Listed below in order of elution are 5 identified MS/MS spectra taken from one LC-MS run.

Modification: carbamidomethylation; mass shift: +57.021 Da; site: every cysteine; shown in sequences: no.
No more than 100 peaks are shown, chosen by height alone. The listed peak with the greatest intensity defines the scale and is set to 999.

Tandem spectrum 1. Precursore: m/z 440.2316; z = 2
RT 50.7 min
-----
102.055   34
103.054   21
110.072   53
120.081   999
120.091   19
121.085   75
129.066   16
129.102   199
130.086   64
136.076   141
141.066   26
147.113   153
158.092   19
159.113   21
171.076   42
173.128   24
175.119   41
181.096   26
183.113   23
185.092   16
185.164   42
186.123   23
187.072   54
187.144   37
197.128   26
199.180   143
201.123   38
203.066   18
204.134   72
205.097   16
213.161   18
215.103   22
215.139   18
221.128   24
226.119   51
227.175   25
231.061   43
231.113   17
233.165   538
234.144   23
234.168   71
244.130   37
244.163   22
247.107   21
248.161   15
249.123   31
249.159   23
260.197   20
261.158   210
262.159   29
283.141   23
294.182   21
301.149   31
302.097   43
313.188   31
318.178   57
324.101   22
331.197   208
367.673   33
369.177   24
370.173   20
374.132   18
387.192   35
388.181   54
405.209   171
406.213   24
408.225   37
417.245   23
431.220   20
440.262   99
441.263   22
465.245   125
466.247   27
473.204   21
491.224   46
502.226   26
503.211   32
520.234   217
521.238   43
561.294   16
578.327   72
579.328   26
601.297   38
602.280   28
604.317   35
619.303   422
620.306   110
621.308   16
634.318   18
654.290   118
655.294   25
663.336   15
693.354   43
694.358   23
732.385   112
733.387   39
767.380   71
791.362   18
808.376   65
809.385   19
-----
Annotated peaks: 120.08 -> F immonium, 121.09 -> F immonium M+1, 129.10 -> y1-H2O, 130.09 -> y1-NH3, 147.11 -> y1, 185.16 -> int. LV-CO, 186.12 -> y2-H2O, 203.07 -> int. DS, 204.13 -> y2, 213.16 -> int. LV, 215.10 -> int. VD, 233.17 -> a2, 234.17 -> a2 M+1, 261.16 -> b2, 262.16 -> b2 M+1, 301.15 -> y3-NH3, 318.18 -> y3, 374.13 -> int. DSNG, 388.18 -> y4-NH3, 405.21 -> y4, 406.21 -> y4 M+1, 502.23 -> y5-H2O, 503.21 -> y5-NH3, 520.23 -> y5, 521.24 -> y5 M+1, 601.30 -> y6-H2O, 602.28 -> y6-NH3, 619.30 -> y6, 620.31 -> y6 M+1, 621.31 -> y6 M+2, 732.39 -> y7, 733.39 -> y7 M+1
ID: FLVDSNGK, probability 99%
Bonds covered: 7 of 7

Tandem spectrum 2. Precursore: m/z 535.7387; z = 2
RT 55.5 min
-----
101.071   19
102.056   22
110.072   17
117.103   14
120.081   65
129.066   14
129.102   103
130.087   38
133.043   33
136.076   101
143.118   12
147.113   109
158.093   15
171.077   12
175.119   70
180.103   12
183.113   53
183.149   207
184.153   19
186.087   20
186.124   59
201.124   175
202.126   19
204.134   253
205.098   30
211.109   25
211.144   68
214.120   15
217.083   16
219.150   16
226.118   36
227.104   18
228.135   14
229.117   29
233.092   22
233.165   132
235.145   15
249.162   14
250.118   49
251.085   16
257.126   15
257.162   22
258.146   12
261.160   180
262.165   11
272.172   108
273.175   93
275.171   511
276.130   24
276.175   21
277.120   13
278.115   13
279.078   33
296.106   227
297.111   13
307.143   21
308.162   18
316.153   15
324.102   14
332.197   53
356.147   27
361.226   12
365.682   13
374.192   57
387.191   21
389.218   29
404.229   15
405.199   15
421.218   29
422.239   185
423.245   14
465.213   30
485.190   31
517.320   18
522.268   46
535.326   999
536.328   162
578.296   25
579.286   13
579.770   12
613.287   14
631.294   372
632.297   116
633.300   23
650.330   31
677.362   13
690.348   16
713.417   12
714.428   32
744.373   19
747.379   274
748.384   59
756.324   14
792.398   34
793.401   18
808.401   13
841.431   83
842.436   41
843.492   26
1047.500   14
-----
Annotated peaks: 101.07 -> Q immonium, 102.06 -> E immonium, 120.08 -> F immonium, 133.04 -> a1, 136.08 -> Y immonium, 158.09 -> y1-NH3, 175.12 -> y1, 296.11 -> a2, 297.11 -> a2 M+1, 324.10 -> b2, 365.68 -> y6-NH3^2, 374.19 -> y6^2, 522.27 -> y4, 650.33 -> y5, 747.38 -> y6, 748.38 -> y6 M+1
ID: CYPQFAER, probability 99%
Bonds covered: 4 of 7

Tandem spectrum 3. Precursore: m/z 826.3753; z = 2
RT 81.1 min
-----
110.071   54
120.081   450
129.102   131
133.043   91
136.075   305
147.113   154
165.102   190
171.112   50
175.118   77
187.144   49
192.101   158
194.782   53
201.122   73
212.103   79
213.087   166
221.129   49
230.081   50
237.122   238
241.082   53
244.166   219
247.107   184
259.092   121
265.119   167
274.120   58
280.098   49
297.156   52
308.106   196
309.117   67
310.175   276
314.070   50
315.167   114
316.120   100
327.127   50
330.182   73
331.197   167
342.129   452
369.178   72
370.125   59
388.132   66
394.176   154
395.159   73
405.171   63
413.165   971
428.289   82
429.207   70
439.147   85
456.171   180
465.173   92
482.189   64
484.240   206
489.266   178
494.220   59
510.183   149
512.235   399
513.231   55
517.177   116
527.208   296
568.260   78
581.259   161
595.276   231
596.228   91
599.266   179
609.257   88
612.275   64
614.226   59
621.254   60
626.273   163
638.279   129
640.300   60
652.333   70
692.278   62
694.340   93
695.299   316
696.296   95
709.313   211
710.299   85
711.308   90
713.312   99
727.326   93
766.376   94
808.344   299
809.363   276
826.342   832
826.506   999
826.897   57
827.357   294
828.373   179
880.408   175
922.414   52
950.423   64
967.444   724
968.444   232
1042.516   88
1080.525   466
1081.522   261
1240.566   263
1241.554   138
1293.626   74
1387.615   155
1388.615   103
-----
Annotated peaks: 120.08 -> F immonium, 129.10 -> y1-H2O, 133.04 -> C(cam) immonium, 136.08 -> Y immonium, 147.11 -> y1, 237.12 -> a2, 244.17 -> y2, 247.11 -> b2-H2O, 265.12 -> b2, 297.16 -> int. LSN-H2O, 315.17 -> int. LSN, 331.20 -> y3, 394.18 -> b3-H2O, 429.21 -> int. LSNN, 489.27 -> y5, 612.28 -> y11-NH3^2, 652.33 -> y6, 766.38 -> y7, 880.41 -> y8, 950.42 -> y9-NH3, 967.44 -> y9, 968.44 -> y9 M+1, 1080.53 -> y10, 1081.52 -> y10 M+1, 1240.57 -> y11, 1387.62 -> y12, 1388.62 -> y12 M+1
ID: YTFCLSNNYGTSPK, probability 99%
Bonds covered: 11 of 13

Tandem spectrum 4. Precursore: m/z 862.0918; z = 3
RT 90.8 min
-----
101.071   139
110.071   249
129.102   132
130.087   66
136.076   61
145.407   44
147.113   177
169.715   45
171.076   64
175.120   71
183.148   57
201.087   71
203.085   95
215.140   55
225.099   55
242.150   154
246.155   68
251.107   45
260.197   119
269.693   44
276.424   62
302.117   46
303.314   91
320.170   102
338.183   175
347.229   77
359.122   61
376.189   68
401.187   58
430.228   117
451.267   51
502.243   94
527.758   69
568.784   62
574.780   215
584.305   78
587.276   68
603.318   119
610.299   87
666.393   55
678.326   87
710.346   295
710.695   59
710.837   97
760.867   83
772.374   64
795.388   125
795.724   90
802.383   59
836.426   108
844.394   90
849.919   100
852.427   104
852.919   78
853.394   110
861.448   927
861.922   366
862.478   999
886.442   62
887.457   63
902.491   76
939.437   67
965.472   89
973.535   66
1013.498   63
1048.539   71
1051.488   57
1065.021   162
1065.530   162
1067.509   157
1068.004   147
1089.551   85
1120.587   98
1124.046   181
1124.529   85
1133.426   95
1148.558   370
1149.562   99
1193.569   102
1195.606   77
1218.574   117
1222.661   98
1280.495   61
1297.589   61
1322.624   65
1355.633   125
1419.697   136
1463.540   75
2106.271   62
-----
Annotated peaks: 101.07 -> Q immonium, 110.07 -> H immonium, 129.10 -> y1-H2O, 130.09 -> y1-NH3, 147.11 -> y1, 260.20 -> y2, 320.17 -> b3-H2O, 338.18 -> b3, 347.23 -> y3, 451.27 -> b4, 610.30 -> int. PFVHE, 678.33 -> y11^2, 795.39 -> y20^3, 795.72 -> y20^3 M+1, 849.92 -> y14^2, 886.44 -> b8, 1067.51 -> y18^2, 1068.00 -> y18^2 M+1, 1089.55 -> y9, 1124.05 -> y19^2, 1355.63 -> y11
ID: LSHLSSNFPFVHENEEELQSLK, probability 90%
Bonds covered: 9 of 21

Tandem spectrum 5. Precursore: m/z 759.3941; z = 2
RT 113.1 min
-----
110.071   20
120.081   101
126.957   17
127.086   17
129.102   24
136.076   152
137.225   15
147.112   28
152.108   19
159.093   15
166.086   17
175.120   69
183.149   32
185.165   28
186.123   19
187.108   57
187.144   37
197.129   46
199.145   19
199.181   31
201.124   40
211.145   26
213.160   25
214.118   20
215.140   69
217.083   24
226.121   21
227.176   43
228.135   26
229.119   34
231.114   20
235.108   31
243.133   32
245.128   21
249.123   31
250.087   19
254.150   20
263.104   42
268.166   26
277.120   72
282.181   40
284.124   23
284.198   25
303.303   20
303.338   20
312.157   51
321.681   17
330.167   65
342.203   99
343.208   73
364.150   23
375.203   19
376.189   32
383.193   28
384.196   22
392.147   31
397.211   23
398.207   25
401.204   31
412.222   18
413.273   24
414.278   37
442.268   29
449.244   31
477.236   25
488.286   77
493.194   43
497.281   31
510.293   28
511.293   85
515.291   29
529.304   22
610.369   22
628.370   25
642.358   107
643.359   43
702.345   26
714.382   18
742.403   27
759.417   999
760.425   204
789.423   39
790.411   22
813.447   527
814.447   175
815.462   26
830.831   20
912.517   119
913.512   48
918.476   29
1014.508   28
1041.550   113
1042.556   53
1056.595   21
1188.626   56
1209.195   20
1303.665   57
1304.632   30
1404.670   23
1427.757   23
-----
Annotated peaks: 120.08 -> F immonium, 175.12 -> y1, 187.14 -> a2, 197.13 -> b2-H2O, 215.14 -> b2, 312.16 -> b3-H2O, 330.17 -> b3, 364.15 -> int. TDF, 376.19 -> int. FEV, 392.15 -> int. DFE, 397.21 -> int. PIDA, 449.24 -> a4, 477.24 -> b4, 488.29 -> y4, 493.19 -> int. TDFE, 510.29 -> int. PIDAL, 813.45 -> y7, 814.45 -> y7 M+1, 912.52 -> y8, 1041.55 -> y9, 1042.56 -> y9 M+1, 1188.63 -> y10, 1303.67 -> y11
ID: LTDFEVPIDALER, probability 99%
Bonds covered: 7 of 12

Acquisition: Protease: trypsin. The spectra were recorded with HCD fragmentation.